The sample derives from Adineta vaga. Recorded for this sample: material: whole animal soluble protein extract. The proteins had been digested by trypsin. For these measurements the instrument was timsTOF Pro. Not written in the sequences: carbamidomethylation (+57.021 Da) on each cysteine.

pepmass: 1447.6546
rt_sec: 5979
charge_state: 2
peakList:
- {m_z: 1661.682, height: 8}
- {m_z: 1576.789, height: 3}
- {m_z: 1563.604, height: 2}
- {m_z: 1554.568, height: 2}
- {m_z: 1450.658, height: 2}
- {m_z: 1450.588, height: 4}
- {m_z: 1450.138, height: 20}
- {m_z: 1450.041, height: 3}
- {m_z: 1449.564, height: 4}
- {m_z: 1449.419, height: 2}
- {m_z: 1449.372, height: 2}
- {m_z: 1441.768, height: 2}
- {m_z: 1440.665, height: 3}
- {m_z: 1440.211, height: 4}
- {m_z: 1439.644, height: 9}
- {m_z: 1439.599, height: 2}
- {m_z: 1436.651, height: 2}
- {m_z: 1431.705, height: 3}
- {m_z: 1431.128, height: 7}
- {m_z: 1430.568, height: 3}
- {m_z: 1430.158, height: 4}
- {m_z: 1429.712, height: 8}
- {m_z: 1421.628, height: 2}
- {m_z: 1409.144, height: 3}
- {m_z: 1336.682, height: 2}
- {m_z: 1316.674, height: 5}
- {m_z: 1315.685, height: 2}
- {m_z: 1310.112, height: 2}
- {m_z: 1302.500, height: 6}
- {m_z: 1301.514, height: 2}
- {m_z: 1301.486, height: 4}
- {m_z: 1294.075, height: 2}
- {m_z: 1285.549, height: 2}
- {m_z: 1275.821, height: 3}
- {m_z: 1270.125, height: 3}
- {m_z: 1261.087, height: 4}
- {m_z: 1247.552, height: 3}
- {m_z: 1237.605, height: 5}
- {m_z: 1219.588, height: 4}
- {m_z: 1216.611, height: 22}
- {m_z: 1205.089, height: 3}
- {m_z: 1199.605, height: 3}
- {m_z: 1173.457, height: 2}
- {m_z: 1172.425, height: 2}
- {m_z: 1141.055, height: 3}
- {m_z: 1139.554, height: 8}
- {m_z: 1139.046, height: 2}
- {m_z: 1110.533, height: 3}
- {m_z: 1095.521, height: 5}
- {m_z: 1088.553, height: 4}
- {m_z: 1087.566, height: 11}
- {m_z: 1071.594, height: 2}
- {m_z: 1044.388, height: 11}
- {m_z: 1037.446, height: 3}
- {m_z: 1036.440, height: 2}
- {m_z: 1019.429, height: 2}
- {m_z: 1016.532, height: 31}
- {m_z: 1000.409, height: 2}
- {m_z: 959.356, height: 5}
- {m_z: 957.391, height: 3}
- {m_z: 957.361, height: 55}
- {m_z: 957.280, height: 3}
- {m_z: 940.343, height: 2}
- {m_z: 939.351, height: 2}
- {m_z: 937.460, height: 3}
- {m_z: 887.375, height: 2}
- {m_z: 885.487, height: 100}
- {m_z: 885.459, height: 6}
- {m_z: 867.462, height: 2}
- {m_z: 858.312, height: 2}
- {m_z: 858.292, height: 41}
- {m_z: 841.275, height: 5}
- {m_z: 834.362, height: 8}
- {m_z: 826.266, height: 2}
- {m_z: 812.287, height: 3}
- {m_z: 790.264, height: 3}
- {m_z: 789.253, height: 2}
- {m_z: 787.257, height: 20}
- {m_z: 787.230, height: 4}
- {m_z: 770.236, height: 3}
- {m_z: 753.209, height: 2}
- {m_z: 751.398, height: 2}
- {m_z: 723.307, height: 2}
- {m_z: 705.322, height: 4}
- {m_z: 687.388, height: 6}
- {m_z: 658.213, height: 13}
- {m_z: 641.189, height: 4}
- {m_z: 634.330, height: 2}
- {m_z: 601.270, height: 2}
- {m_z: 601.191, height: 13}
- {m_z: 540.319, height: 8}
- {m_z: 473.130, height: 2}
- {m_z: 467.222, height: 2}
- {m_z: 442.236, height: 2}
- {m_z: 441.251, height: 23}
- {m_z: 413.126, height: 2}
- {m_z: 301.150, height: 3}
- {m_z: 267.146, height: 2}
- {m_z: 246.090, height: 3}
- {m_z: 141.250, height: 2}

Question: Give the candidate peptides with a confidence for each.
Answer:
- CDVDQGEAVSQEFNVEAMPTFVFFK (99%)

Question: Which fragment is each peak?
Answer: y3 (441.251); y4 (540.319); y5 (687.388); y7 (885.487); y8 (1016.532); y9 (1087.566); y10 (1216.611); y11 (1315.685); y12 (1429.712); y13 (1576.789); y19^2 (1110.533); y20^2 (1139.046); y23^2 (1310.112); b5-17 (601.191); b6-17 (658.213); b7-17 (787.257); b8-17 (858.292); b9-17 (957.361); b10-17 (1044.388); b12-17 (1301.486); b15-17 (1661.682)